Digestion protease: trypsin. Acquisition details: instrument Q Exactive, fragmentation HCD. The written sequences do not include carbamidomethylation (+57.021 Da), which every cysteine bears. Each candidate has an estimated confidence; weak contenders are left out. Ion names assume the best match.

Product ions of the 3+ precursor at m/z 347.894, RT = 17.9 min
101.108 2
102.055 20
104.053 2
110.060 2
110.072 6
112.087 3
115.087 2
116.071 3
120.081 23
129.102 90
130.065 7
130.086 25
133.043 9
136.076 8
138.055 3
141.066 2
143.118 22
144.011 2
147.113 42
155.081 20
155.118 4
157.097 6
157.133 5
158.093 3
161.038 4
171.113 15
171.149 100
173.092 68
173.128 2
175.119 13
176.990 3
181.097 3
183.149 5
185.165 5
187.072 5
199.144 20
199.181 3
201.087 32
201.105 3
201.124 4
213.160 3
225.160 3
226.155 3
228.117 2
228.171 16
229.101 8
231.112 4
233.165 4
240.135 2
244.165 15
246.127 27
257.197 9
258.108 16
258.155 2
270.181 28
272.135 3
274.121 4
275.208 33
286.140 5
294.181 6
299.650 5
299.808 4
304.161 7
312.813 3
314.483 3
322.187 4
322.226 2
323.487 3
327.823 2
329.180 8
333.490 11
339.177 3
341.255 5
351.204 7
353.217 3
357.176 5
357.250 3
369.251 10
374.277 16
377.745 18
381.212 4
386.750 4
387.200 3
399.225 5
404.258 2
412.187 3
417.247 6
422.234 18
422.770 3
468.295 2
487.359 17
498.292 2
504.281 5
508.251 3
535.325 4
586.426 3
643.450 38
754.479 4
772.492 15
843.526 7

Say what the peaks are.
y1	147.113
y2	275.208
y3	374.277
y4	487.359
y5	586.426
y6	643.450
y6++	322.226
y7	772.492
y7++	386.750
y8	843.526
b2	199.144
b3	270.181
b4	399.225
y1-H2O	129.102
y1-NH3	130.086
y2-H2O	257.197
y3-NH3	357.250
y7-H2O	754.479
y7-H2O++	377.745
b4-H2O	381.212
a2	171.149
int. AEG	258.108
int. EGV	286.140
int. LVK	341.255
int. VAEG	357.176
int. GVLV	369.251
imm K	101.108
imm E	102.055

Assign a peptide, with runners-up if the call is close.
1. VVAEGVLVKK	0.99

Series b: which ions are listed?
b2, b3 and b4.

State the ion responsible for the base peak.
mz=171.149; ion=a2; description=the first 2 residues (VV), charge 1+, minus CO

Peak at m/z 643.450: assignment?
The peak at m/z 643.450 belongs to y6, i.e. the last 6 residues (GVLVKK), charge 1+.

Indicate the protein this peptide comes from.
Complement C3 (LOC106595495, A0A1S3QRL5), residues 935 to 944; number of other genes with the same peptide: 3.